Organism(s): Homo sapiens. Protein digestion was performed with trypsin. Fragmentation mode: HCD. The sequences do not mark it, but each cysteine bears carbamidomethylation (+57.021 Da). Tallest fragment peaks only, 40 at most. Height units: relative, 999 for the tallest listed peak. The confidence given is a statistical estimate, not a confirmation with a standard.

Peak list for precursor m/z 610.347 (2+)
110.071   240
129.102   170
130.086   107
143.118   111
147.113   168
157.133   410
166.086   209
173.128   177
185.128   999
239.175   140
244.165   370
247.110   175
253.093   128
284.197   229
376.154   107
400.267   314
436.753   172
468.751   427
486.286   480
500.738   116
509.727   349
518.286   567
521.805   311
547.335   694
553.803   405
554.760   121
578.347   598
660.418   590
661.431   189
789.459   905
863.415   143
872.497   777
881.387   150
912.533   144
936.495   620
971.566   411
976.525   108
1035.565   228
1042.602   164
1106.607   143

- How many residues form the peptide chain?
  10 amino acid residues.

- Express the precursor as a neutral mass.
  Neutral mass = 2 × (m/z − 1.00728) = 1218.679 Da.

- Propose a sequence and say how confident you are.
  IAVM(+15.99)ELFRPK
Posterior probability: 99%

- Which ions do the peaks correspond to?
  185.128 -> b2 | 789.459 -> y6 | 872.497 -> y7-64 | 547.335 -> y4 | 936.495 -> y7 | 578.347 -> precursor-64(2+) | 660.418 -> y5 | 518.286 -> y8(2+) | 486.286 -> y8-64(2+) | 468.751 -> y7(2+) | 971.566 -> y8-64 | 157.133 -> a2 | 553.803 -> y9(2+) | 244.165 -> y2 | 400.267 -> y3 | 521.805 -> y9-64(2+) | 284.197 -> b3 | 1035.565 -> y8 | 247.110 -> internal VM(+15.99) | 436.753 -> y7-64(2+) | 129.102 -> y1-18 | 147.113 -> y1 | 1042.602 -> y9-64 | 912.533 -> b8-64 | 1106.607 -> y9 | 976.525 -> b8 | 130.086 -> y1-17 | 376.154 -> internal VM(+15.99)E

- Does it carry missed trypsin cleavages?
  None were missed.